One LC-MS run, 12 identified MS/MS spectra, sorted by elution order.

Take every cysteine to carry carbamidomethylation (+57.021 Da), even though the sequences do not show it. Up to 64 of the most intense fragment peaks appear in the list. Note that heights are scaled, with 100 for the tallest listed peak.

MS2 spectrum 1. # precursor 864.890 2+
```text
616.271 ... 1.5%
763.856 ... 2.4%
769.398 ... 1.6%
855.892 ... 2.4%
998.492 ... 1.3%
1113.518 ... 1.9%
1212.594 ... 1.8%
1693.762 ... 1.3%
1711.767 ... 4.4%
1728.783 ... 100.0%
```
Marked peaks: 998.492 [y8] | 1113.518 [y9] | 1212.594 [y10] | 763.856 [y13 2+] | 616.271 [b6] | 855.892 [precursor-H2O 2+] | 1728.783 [precursor]
First choice: AMGQEVDTQNTHIER
Match probability: 90%
Not ruled out: n/a

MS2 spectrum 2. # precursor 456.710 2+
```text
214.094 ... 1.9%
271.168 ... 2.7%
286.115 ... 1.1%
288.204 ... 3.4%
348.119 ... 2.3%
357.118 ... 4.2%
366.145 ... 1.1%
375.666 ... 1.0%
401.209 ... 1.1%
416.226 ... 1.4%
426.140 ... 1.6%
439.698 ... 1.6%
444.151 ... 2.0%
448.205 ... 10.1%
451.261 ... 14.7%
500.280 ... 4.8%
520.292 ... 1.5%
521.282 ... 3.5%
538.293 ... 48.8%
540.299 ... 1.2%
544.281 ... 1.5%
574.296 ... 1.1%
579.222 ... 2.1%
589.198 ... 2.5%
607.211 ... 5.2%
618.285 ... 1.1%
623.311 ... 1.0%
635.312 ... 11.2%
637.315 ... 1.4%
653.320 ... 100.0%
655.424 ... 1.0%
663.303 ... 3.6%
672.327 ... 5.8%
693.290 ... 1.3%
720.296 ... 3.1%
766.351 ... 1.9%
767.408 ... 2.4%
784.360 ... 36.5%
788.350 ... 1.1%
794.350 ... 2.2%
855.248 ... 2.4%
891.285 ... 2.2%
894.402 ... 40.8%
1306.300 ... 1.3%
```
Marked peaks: 288.204 [y2] | 451.261 [y3] | 538.293 [y4] | 653.320 [y5] | 784.360 [y6] | 635.312 [y5-H2O] | 766.351 [y6-H2O] | 357.118 [b3-H2O] | 444.151 [b4-H2O] | 607.211 [b5-H2O] | 720.296 [b6-H2O] | 448.205 [precursor-NH3 2+]
First choice: QMDSYIR
Match probability: 99%
Not ruled out: n/a

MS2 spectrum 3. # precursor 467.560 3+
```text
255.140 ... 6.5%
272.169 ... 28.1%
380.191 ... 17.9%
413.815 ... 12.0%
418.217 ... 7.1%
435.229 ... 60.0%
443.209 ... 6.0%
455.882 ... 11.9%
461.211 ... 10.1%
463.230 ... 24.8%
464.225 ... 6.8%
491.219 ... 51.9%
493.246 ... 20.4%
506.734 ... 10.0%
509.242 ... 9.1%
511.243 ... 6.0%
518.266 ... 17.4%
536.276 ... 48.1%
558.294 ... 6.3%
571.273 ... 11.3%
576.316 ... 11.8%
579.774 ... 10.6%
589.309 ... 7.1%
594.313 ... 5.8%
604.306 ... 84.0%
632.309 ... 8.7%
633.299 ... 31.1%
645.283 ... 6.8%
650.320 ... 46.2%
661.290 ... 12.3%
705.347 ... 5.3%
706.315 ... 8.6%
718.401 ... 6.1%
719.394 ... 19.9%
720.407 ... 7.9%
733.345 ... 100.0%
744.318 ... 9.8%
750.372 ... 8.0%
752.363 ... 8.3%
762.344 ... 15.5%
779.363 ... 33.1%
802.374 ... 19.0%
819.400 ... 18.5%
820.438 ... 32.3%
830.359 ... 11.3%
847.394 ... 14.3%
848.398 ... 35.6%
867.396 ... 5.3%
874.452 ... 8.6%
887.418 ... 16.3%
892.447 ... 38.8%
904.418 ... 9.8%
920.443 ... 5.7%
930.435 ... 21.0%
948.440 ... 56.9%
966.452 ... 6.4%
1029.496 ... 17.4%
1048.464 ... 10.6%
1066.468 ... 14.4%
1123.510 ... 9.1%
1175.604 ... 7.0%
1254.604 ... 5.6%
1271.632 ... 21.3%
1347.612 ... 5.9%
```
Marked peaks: 272.169 [y2] | 435.229 [y3] | 536.276 [y4] | 650.320 [y5] | 779.363 [y6] | 892.447 [y7] | 1029.496 [y8] | 579.774 [y9 2+] | 1271.632 [y10] | 509.242 [b4] | 966.452 [b8] | 255.140 [y2-NH3] | 518.266 [y4-H2O] | 632.309 [y5-H2O] | 633.299 [y5-NH3] | 762.344 [y6-NH3] | 874.452 [y7-H2O] | 506.734 [y8-NH3 2+] | 571.273 [y9-NH3 2+] | 1254.604 [y10-NH3] | 491.219 [b4-H2O] | 604.306 [b5-H2O] | 733.345 [b6-H2O] | 847.394 [b7-H2O] | 948.440 [b8-H2O] | 380.191 [internal LEH]
First choice: ELEHLENTYPR
Match probability: 99%
Not ruled out: n/a

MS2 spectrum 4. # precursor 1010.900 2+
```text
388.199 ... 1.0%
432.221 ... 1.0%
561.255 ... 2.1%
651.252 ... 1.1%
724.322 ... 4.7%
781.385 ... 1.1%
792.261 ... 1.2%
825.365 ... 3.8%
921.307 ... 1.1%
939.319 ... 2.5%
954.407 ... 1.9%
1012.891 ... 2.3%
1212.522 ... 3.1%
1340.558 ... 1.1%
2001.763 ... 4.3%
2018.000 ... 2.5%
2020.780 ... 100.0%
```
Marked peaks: 432.221 [y3] | 561.255 [y4] | 724.322 [y5] | 825.365 [y6] | 954.407 [y7] | 1340.558 [y10] | 939.319 [b8] | 792.261 [b7-H2O] | 921.307 [b8-H2O] | 2020.780 [precursor]
First choice: DEGSYEEEQETYEQER
Match probability: 90%
Not ruled out: n/a

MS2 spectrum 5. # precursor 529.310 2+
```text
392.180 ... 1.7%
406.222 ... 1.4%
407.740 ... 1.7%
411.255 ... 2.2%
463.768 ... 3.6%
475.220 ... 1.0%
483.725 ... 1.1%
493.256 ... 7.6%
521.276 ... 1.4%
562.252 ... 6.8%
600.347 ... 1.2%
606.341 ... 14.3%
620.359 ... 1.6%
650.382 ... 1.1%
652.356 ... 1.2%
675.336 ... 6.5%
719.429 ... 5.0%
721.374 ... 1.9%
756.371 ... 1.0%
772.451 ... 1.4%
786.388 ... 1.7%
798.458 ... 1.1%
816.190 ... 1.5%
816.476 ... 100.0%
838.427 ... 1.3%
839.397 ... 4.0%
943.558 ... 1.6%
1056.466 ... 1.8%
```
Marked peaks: 406.222 [y4] | 493.256 [y5] | 606.341 [y6] | 719.429 [y7] | 816.476 [y8] | 798.458 [y8-H2O] | 463.768 [y9-H2O 2+] | 411.255 [internal PILS]
First choice: LQPILSTSAK
Match probability: 99%
Not ruled out: n/a

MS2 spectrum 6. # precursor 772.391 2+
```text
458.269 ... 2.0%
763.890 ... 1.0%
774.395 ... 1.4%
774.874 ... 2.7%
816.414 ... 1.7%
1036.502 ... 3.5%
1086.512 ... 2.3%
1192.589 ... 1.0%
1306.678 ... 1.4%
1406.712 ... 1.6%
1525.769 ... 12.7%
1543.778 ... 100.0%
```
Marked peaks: 458.269 [y4] | 816.414 [y8] | 1036.502 [y10] | 1192.589 [y12] | 1406.712 [y14] | 1086.512 [b11] | 1543.778 [precursor]
First choice: HTLGVGYATADVPSR
Match probability: 90%
Not ruled out: n/a

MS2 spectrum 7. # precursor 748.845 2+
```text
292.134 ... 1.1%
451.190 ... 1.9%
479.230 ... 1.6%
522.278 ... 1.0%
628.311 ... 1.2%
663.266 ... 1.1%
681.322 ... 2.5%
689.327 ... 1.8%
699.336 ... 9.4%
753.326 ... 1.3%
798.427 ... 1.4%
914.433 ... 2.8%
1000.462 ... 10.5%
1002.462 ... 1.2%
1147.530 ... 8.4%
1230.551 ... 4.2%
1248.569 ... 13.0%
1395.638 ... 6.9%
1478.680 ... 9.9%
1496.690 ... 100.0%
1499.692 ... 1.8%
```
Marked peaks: 699.336 [y6] | 1000.462 [y9] | 1147.530 [y10] | 1248.569 [y11] | 1395.638 [y12] | 681.322 [y6-H2O] | 1230.551 [y11-H2O] | 689.327 [y12-H2O 2+] | 479.230 [b4-H2O] | 1496.690 [precursor]
First choice: TFTFSDVAEHNTK
Match probability: 99%
Not ruled out: n/a

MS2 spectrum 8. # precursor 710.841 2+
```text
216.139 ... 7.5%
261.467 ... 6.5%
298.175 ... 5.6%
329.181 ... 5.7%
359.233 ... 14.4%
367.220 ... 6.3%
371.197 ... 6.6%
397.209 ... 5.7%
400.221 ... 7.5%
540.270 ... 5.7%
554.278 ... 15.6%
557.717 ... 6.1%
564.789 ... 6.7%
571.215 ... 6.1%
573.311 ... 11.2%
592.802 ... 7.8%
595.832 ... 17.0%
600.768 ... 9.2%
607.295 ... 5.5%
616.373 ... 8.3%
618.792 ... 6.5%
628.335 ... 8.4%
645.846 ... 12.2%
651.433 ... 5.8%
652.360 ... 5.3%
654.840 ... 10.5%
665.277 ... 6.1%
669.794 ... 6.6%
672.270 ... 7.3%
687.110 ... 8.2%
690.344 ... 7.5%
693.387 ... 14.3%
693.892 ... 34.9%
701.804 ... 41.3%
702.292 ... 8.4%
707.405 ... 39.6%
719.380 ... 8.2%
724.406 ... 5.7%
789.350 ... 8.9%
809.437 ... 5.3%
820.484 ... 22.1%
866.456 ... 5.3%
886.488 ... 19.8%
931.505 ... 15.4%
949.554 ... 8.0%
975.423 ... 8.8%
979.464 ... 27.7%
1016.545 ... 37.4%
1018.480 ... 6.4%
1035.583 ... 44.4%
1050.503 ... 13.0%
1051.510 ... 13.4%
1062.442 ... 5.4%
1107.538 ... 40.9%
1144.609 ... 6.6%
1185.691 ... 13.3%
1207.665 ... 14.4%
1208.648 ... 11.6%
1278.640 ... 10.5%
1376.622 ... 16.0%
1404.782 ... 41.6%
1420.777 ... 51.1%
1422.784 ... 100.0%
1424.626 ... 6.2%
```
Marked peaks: 359.233 [y3] | 979.464 [y8] | 1050.503 [y9] | 1107.538 [y10] | 554.278 [y10 2+] | 618.792 [y11 2+] | 371.197 [b4] | 789.350 [b8] | 1062.442 [b10] | 1051.510 [y9 isotope]
First choice: AIEGAMDTCIALR
Match probability: 90%
Not ruled out: n/a

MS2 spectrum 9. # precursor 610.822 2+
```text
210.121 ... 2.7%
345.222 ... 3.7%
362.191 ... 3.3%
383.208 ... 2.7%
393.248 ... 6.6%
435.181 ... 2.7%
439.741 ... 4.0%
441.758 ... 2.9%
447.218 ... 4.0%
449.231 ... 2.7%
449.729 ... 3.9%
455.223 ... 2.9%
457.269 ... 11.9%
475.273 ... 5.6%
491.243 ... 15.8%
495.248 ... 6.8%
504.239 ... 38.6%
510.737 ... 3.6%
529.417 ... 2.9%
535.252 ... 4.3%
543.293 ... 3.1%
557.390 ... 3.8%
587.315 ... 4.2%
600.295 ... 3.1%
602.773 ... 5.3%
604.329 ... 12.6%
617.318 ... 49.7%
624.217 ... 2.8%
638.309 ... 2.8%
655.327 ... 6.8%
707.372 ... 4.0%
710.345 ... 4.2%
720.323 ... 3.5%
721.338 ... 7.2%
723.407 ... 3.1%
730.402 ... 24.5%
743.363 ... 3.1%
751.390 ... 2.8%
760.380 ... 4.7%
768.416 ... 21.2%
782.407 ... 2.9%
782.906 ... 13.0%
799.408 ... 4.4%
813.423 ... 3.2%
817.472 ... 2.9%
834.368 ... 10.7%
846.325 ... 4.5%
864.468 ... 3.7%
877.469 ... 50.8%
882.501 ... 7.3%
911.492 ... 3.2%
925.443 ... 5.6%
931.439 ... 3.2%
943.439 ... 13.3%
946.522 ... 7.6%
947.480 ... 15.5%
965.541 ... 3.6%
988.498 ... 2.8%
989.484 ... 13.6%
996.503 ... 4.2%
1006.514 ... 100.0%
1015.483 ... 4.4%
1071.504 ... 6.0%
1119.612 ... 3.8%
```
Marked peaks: 447.218 [y4] | 504.239 [y5] | 617.318 [y6] | 730.402 [y7] | 877.469 [y8] | 1006.514 [y9] | 1119.612 [y10] | 491.243 [b4] | 604.329 [b5] | 600.295 [y6-NH3] | 988.498 [y9-H2O] | 989.484 [y9-NH3] | 495.248 [y9-NH3 2+]
First choice: TIEFLIGQDGK
Match probability: 99%
Not ruled out: n/a

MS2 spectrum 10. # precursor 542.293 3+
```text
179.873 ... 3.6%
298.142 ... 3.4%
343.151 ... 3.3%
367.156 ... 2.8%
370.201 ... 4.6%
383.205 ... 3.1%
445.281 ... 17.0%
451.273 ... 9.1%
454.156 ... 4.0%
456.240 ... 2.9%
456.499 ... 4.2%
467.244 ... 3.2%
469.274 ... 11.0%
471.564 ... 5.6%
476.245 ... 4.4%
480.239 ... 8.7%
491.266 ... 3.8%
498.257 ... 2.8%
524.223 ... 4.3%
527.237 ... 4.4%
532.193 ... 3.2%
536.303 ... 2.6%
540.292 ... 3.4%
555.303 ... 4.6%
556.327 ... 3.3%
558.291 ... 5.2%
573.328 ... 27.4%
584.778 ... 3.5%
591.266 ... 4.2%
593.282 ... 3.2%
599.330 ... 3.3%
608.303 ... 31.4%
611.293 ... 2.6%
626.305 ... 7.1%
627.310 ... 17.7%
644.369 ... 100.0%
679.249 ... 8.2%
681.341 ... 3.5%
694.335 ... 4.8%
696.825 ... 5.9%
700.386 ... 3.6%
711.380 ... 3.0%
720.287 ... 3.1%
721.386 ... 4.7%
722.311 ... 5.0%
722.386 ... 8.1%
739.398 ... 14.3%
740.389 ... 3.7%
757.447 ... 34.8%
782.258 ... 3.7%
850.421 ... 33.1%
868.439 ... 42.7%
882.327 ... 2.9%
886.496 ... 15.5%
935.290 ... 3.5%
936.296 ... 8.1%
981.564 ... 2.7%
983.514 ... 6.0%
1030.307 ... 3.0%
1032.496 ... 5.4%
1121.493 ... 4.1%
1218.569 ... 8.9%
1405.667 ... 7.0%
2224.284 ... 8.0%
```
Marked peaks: 445.281 [y4] | 573.328 [y5] | 644.369 [y6] | 757.447 [y7] | 886.496 [y8] | 700.386 [y13 2+] | 626.305 [b6] | 739.398 [b7] | 868.439 [b8] | 981.564 [y9-H2O] | 740.389 [y14-NH3 2+] | 367.156 [b4-NH3] | 480.239 [b5-NH3] | 608.303 [b6-H2O] | 721.386 [b7-H2O] | 722.386 [b7-NH3] | 850.421 [b8-H2O] | 536.303 [precursor-H2O 3+] | 498.257 [internal PSALE]
First choice: QPSALELEIAQIQGK
Match probability: 99%
Not ruled out: n/a

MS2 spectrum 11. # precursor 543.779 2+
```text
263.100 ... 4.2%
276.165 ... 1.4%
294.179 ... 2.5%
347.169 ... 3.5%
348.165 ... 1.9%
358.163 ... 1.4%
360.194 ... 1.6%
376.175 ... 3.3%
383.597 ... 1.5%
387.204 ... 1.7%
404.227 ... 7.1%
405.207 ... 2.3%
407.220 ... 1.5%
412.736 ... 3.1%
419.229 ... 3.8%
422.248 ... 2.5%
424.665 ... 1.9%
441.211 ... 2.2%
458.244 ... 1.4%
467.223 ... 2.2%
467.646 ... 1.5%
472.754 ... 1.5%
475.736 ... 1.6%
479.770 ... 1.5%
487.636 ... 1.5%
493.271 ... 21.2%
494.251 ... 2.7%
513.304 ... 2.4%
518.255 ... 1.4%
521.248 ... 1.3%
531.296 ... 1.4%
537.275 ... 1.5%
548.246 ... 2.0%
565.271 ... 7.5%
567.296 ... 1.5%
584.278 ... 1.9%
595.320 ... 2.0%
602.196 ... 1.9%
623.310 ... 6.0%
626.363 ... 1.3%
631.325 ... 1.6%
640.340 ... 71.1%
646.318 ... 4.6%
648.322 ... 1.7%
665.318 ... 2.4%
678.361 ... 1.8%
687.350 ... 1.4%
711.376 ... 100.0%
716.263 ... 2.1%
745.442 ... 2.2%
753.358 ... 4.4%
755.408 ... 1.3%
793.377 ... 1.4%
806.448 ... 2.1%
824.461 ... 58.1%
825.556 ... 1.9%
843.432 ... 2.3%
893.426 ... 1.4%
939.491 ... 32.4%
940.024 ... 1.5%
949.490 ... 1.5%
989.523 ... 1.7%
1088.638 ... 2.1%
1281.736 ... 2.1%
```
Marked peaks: 294.179 [y2] | 493.271 [y4] | 640.340 [y5] | 711.376 [y6] | 824.461 [y7] | 412.736 [y7 2+] | 939.491 [y8] | 263.100 [b2] | 665.318 [b6] | 793.377 [b7] | 405.207 [y3-NH3] | 623.310 [y5-NH3] | 404.227 [y7-NH3 2+] | 347.169 [internal FAQ]
First choice: FDIAFAQFK
Match probability: 99%
Not ruled out: n/a

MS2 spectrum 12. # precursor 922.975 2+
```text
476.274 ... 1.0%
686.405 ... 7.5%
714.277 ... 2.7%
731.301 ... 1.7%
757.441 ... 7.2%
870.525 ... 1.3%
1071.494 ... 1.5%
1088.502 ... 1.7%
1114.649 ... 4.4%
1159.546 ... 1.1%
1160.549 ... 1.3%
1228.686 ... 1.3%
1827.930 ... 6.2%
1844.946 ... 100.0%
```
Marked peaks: 476.274 [y4] | 686.405 [y6] | 757.441 [y7] | 870.525 [y8] | 1114.649 [y10] | 1228.686 [y11] | 731.301 [b7] | 1088.502 [b10] | 1159.546 [b11] | 714.277 [b7-NH3] | 1844.946 [precursor] | 1160.549 [b11 isotope]
First choice: GPYNANNPFIAPILESK
Match probability: 90%
Not ruled out: n/a

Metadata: The sample derives from Periconia digitata. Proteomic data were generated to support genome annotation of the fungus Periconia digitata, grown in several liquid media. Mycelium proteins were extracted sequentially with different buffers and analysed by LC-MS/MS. Conditions of this sample: strain: Y3 (CNCM I-4278); material: mycelium. The sample was digested using trypsin. The spectra were recorded on timsTOF Pro.